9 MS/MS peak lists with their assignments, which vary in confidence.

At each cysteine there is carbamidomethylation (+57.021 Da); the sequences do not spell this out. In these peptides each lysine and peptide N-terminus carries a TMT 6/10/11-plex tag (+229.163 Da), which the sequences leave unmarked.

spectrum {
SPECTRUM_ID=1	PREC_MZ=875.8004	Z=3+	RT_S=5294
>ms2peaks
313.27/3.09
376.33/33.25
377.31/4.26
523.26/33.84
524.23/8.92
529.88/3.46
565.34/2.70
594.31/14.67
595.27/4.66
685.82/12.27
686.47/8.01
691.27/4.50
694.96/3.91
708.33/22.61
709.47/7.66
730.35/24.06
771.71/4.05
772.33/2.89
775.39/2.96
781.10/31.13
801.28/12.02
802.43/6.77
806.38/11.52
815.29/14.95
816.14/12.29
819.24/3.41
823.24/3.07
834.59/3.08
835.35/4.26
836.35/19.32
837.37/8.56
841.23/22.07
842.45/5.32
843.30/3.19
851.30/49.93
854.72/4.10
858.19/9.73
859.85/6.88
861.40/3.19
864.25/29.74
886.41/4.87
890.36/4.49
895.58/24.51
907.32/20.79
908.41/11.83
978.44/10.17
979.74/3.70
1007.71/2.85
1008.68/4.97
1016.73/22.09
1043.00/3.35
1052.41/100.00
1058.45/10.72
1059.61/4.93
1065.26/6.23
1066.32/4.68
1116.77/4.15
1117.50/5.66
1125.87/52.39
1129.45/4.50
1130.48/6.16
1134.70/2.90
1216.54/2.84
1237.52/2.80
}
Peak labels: 376.33 is y1 +K, 523.26 is y2 +F, 594.31 is y3 +A, 708.33 is y4 +N, 836.35 is y5 +Q, 907.32 is y6 +A, 978.44 is y7 +A, 1237.52 is y10 +ATS, 730.35 is b5, 801.28 is b6 +A, 1058.45 is b9 +AN(deam)A, 1129.45 is b10 +A, 1216.54 is b11 +S, 694.96 is b13 2+ +TA, 781.10 is b15 2+ +AT, 859.85 is b17 2+ +SA, 895.58 is b18 2+ +A, 1016.73 is b20 2+ +QN, 1052.41 is b21 2+ +A, 1125.87 is b22 2+ +F, 691.27 is y4-NH3, 890.36 is y6-NH3, 685.82 is b13-H2O 2+, 815.29 is b16-H2O 2+, 851.30 is b17-H2O 2+, 886.41 is b18-H2O 2+, 1043.00 is b21-H2O 2+, 377.31 is y1 iso1, 524.23 is y2 iso1, 595.27 is y3 iso1, 709.47 is y4 iso1, 802.43 is b6 iso1, 837.37 is y5 iso1, 908.41 is y6 iso1, 1059.61 is b9 iso1
Possible identities:
* TVQTAAAN(deam)AASTAATSAAQNAFK (confidence 0.70)
* TVQ(deam)TAAANAASTAATSAAQNAFK (confidence 0.15)
Protein match: Secretory carrier-associated membrane protein 1 (Scamp1, Q8K021)

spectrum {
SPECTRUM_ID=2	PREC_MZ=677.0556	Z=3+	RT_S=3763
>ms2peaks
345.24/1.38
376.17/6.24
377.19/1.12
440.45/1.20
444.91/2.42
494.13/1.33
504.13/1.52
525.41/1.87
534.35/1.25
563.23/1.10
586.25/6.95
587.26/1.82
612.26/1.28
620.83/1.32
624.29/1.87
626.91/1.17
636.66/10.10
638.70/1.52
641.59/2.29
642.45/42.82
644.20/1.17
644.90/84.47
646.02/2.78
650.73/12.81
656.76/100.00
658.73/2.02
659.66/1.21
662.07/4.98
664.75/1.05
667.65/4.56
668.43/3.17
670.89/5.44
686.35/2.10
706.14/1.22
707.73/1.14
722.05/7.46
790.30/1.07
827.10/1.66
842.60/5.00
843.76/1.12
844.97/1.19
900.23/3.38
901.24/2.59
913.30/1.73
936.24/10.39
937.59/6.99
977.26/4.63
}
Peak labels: 376.17 is y1 +K, 586.25 is y3 +PL, 842.60 is y12 2+, 444.91 is b5 2+, 686.35 is b9 2+, 722.05 is b10 2+ +A, 670.89 is p-H2O 3+, 377.19 is y1 iso1, 587.26 is y3 iso1
Possible identities:
* DLCNRVPTWAPLK selected as M+1 (confidence 0.60)

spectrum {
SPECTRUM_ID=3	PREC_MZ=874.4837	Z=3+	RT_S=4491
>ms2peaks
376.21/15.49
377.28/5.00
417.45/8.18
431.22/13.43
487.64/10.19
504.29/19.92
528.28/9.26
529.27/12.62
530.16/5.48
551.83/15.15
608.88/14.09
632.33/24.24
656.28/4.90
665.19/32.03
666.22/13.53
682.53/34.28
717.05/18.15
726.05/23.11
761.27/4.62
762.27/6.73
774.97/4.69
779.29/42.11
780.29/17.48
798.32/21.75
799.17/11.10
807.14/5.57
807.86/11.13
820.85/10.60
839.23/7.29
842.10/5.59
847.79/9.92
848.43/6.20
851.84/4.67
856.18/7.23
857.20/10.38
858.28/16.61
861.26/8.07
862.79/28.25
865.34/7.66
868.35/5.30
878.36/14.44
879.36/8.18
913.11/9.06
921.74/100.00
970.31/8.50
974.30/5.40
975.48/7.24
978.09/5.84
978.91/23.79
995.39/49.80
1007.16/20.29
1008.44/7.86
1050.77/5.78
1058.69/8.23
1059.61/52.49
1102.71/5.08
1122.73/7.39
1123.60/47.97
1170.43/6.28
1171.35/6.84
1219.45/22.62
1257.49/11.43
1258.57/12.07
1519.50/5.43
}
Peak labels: 376.21 is y1 +K, 632.33 is y3 +QQ, 779.29 is y4 +F, 878.36 is y5 +V, 1170.43 is y7 +YE, 1257.49 is y8 +S, 978.91 is y14 2+, 528.28 is b3 +NLA, 665.19 is b4 +H, 431.22 is b6 2+ +PV, 974.30 is b7 +I, 487.64 is b7 2+, 1102.71 is b8 +Q, 551.83 is b8 2+, 608.88 is b9 2+ +N, 682.53 is b10 2+ +F, 726.05 is b11 2+ +S, 807.86 is b12 2+ +Y, 921.74 is b14 2+ +EV, 995.39 is b15 2+ +F, 761.27 is y4-H2O, 798.32 is b12-H2O 2+, 862.79 is b13-H2O 2+, 504.29 is y2 or y6 2+, 861.26 is b6 or y5-NH3, 377.28 is y1 iso1, 666.22 is b4 iso1, 780.29 is y4 iso1, 879.36 is y5 iso1
Possible identities:
* NLAHPVIQNFSYEVFQQK selected as M+1 (confidence 0.95)
Modified residues: only the fixed ones; Share of listed intensity explained: 60%; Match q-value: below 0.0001; Protein match: Telomeric repeat-binding factor 2 (Terf2, O35144); Residues whose order the peaks leave open: N1-A3, P5-V6

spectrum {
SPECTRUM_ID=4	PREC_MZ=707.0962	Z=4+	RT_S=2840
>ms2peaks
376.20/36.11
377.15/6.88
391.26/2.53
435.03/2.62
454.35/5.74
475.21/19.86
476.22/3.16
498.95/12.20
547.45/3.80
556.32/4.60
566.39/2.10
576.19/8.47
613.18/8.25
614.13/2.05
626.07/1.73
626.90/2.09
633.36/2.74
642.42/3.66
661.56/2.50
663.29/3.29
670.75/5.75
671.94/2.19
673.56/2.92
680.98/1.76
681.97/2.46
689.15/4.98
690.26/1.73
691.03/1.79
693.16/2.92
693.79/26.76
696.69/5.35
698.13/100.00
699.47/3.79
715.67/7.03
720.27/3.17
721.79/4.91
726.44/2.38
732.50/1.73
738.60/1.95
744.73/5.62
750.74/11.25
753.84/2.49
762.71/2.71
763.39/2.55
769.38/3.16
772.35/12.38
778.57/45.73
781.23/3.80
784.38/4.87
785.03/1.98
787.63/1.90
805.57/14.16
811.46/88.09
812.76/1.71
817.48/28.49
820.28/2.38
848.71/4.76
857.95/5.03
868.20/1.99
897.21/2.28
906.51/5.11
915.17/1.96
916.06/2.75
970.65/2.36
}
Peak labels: 376.20 is y1 +K, 475.21 is y2 +V, 576.19 is y3 +T, 663.29 is y4 +S, 720.27 is y5 +G, 772.35 is y13 2+, 857.95 is y15 2+ +GD, 613.18 is b4, 781.23 is b6 +PA, 498.95 is b9 2+ +SGA, 778.57 is b15-H2O 2+, 377.15 is y1 iso1, 476.22 is y2 iso1, 614.13 is b4 iso1
Possible identities:
* APNTPASGAN(deam)GDGSM(ox)SQTQSGSTVK (confidence 0.90)
Modified residues: deamidation on N10 and oxidation on M15; Share of listed intensity explained: 30%; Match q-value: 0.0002; Protein match: Protease 1 (P15636); Residues whose order the peaks leave open: A1-T4, P5-A6, S7-A9, G11-D12, G13-S20

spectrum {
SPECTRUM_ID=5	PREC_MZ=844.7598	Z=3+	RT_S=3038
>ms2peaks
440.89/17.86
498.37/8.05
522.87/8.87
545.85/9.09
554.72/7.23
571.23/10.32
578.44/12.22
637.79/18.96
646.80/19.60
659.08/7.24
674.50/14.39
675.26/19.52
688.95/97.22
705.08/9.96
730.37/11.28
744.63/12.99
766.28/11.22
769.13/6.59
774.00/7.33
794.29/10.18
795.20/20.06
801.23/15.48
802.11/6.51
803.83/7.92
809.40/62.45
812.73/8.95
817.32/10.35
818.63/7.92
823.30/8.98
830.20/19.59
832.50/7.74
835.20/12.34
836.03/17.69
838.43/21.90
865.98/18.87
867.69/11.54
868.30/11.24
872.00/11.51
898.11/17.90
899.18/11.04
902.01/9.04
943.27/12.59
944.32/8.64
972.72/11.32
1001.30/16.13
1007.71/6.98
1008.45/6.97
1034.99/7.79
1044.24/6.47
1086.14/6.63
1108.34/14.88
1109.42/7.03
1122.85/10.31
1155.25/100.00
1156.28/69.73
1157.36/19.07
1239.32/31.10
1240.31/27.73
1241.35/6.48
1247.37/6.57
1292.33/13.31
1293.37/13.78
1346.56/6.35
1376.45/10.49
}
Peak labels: 659.08 is y7, 801.23 is y9 +AA, 943.27 is y11 +AA, 1155.25 is y13 +PD, 1292.33 is y14 +H, 646.80 is y14 2+, 769.13 is y16 2+ +LM, 817.32 is y17 2+ +P, 1122.85 is y26 2+, 440.89 is b3 +GPG, 898.11 is b10, 1108.34 is b12 +PL, 1239.32 is b13 +M, 1376.45 is b14 +H, 688.95 is b14 2+, 795.20 is b16 2+ +PD, 830.20 is b17 2+ +A, 865.98 is b18 2+ +A, 972.72 is b21 2+ +AAA, 1007.71 is b22 2+ +A, 838.43 is p-H2O 3+, 802.11 is y9 iso1, 899.18 is b10 iso1, 944.32 is y11 iso1, 1109.42 is b12 iso1, 1156.28 is y13 iso1, 1240.31 is b13 iso1
Possible identities:
* GPGGGAGGTGPLMHPDAAAAAAAAAER selected as M+1 (confidence 0.99)
Modified residues: only the fixed ones; Share of listed intensity explained: 58%; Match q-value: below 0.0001; Protein match: POU domain, class 3, transcription factor 1 (Pou3f1, P21952); Residues whose order the peaks leave open: P2-G3, G4-G10, P15-D16, A23-R27

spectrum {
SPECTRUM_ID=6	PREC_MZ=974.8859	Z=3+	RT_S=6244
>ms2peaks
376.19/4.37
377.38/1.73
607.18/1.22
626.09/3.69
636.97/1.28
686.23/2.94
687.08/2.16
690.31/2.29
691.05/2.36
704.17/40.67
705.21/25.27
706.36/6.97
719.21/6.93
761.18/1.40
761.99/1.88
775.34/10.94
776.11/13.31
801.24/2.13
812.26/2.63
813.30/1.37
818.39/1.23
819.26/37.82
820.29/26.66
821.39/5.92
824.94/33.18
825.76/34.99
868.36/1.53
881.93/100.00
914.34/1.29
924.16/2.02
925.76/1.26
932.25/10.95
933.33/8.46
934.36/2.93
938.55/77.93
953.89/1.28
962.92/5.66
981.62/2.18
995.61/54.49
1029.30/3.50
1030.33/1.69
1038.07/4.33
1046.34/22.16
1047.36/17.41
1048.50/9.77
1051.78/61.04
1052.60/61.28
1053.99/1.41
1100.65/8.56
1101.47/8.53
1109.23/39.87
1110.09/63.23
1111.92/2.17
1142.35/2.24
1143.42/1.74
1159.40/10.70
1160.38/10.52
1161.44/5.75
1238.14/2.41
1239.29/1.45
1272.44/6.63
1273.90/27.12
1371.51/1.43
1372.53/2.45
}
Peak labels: 376.19 is y1 +K, 607.18 is y3 +CA, 704.17 is y4 +P, 819.26 is y5 +D, 932.25 is y6 +I, 1046.34 is y7 +N, 1159.40 is y8 +I, 812.26 is b5, 690.31 is b10 2+, 719.21 is b11 2+ +G, 775.34 is b12 2+ +L, 824.94 is b13 2+ +V, 881.93 is b14 2+ +L, 1051.78 is b17 2+ +INI, 1109.23 is b18 2+ +D, 801.24 is y5-H2O, 1029.30 is y7-NH3, 1142.35 is y8-NH3, 813.30 is b5 iso1, 1030.33 is y7-NH3 iso1, 1047.36 is y7 iso1, 1143.42 is y8-NH3 iso1
Possible identities:
* FALNHPELVEGLVLINIDPCAK selected as M+2 (confidence 0.70)
* FALN(deam)HPELVEGLVLINIDPCAK selected as M+1 (confidence 0.25)
Protein match: Protein NDRG3 (Ndrg3, Q9QYF9)

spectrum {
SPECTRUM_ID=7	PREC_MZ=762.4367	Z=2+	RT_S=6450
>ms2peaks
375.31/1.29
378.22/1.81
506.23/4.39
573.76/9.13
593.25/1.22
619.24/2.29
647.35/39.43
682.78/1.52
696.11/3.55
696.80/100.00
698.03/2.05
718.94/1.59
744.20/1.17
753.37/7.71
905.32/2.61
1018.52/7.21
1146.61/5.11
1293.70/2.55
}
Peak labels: 378.22 is y3 +FVL, 619.24 is y6 +IGA, 593.25 is b3 +LYS, 905.32 is b6 +PSQ, 1146.61 is b9 +IGA, 573.76 is b9 2+, 1293.70 is b10 +F, 753.37 is p-H2O 2+
Possible identities:
* LYSPSQIGAFVL (confidence 0.90)
Modified residues: only the fixed ones; Share of listed intensity explained: 17%; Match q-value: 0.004; Protein match: Stress-70 protein, mitochondrial (Hspa9, P38647); Cleavage: one end was not made by the enzyme; Residues whose order the peaks leave open: L1-S3, P4-Q6, I7-A9, V11-L12

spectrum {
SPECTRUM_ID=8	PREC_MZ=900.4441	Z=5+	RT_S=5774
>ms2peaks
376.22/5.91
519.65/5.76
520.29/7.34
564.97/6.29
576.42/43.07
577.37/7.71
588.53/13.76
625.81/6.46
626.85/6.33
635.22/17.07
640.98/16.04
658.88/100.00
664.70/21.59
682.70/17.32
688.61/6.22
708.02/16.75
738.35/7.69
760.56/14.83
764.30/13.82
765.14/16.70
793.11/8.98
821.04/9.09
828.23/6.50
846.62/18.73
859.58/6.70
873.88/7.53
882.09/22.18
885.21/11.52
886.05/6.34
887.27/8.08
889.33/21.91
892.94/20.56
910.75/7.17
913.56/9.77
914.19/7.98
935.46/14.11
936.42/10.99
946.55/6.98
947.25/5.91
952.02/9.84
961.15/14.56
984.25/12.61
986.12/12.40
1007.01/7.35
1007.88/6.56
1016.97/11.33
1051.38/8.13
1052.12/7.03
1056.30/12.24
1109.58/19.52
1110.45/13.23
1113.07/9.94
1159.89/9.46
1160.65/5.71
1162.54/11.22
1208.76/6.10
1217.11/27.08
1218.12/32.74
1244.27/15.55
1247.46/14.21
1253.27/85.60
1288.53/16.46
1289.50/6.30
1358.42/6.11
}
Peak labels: 708.02 is y13 2+, 821.04 is y15 2+ +LI, 885.21 is y16 2+ +Q, 986.12 is y18 2+ +TT, 1051.38 is y19 2+ +M, 1159.89 is y21 2+ +TD, 1217.11 is y22 2+ +D, 1288.53 is y24 2+ +AA, 892.94 is y25 3+ +T, 576.42 is b8 2+, 846.62 is b12 2+, 882.09 is b13 2+ +A, 961.15 is b15 2+ +GT, 935.46 is y17 2+ or y27 3+
Possible identities:
* IHFISPNIYCCGAGTAADTDMTTQLISSNLELHSLTTGR selected as M+3 (confidence 0.80)
* IHFISPN(deam)IYCCGAGTAADTDMTTQLISSNLELHSLTTGR selected as M+2 (confidence 0.05)
Protein match: Proteasome subunit beta type-7 (Psmb7, P70195)

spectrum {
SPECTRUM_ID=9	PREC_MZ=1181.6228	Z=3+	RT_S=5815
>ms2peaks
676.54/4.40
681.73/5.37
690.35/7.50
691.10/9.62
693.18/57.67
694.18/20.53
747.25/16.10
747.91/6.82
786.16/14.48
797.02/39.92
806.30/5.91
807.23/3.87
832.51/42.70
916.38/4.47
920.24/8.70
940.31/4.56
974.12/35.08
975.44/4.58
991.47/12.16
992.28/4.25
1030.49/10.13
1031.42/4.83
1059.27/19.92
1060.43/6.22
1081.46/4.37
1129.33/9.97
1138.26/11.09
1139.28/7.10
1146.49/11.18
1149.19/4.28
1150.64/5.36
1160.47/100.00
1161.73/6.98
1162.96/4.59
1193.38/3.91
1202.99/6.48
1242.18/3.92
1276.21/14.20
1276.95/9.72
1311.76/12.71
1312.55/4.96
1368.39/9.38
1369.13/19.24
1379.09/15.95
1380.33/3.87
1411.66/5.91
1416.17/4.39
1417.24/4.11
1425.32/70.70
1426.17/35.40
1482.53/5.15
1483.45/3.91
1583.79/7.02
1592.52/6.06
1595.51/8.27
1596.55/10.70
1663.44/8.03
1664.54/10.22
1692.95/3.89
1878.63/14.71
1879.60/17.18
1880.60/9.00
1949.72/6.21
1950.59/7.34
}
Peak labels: 693.18 is y4, 806.30 is y5 +I, 920.24 is y6 +N, 991.47 is y7 +A, 1482.53 is y12, 1595.51 is y13 +L, 1878.63 is y16 +PAD, 1949.72 is y17 +A, 975.44 is y17 2+, 1081.46 is y19 2+ +LV, 1242.18 is y22 2+ +PSH, 1379.09 is y24 2+ +LC, 786.16 is b6, 1059.27 is b8 +LC, 691.10 is b11 2+ +PSH, 747.25 is b12 2+ +L, 797.02 is b13 2+ +V, 1663.44 is b14 +A, 832.51 is b14 2+, 916.38 is b16 2+ +PA, 974.12 is b17 2+ +D, 1030.49 is b18 2+ +L, 1146.49 is b21 2+ +GSS, 1276.21 is b23 2+ +LF, 1311.76 is b24 2+ +A, 1369.13 is b25 2+ +N, 1416.17 is b26-H2O 2+, 1138.26 is y8 or b9-H2O, 1425.32 is b26 2+ or y11, 694.18 is y4 iso1, 807.23 is y5 iso1, 992.28 is y7 iso1, 1060.43 is b8 iso1, 1483.45 is y12 iso1, 1664.54 is b14 iso1, 1879.60 is y16 iso1, 1950.59 is y17 iso1
Possible identities:
* QQGAGDLCPSHLVAPADLGSSLFANIPGYK selected as M+1 (confidence 0.99)
Modified residues: only the fixed ones; Share of listed intensity explained: 66%; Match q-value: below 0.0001; Protein match: Ubiquitin-like modifier-activating enzyme ATG7 (Atg7, Q9D906); Residues whose order the peaks leave open: Q1-D6, L7-C8, P9-H11, P15-A16, G19-S21, L22-F23, P27-K30

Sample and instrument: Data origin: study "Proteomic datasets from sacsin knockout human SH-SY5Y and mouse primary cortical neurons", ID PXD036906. The sample material stems from Mus musculus. The digest was prepared with trypsin. Fragmentation = CID. Low-resolution MS/MS; allow 0.5 m/z on fragment masses.